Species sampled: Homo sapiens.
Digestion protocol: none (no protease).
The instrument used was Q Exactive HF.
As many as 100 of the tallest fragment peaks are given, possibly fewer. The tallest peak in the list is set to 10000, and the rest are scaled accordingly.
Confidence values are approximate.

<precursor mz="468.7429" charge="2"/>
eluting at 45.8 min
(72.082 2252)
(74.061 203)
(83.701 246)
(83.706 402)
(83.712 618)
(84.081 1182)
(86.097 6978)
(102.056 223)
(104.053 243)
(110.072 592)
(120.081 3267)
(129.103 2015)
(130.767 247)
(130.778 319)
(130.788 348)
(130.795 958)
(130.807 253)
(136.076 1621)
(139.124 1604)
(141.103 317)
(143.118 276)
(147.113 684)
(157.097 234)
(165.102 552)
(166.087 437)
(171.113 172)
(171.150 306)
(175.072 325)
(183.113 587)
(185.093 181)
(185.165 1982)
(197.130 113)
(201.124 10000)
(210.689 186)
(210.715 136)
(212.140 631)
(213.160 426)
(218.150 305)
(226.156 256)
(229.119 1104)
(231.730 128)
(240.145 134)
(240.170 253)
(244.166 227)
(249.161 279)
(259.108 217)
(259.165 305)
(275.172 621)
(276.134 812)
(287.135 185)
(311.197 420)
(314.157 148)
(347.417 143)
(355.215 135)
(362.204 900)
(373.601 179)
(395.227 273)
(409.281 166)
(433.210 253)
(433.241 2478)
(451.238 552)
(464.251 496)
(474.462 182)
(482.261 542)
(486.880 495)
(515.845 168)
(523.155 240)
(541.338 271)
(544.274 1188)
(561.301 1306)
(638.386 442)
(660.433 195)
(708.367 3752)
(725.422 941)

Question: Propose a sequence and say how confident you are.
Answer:
1) DIFQASGAK	0.99

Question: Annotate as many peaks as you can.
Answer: 84.081 = Imm-K-NH3, 86.097 = Imm-L/I, 120.081 = Imm-F, 129.103 = y1-H2O, 147.113 = y1, 201.124 = a2, 218.150 = y2, 229.119 = b2, 275.172 = y3, 276.134 = internal FQ, 287.135 = internal QAS, 362.204 = y4, 433.241 = y5, 544.274 = y6-NH3, 561.301 = y6, 708.367 = y7

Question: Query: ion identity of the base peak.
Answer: m/z 201.124: a2, the first 2 residues (DI), charge 1+, minus CO.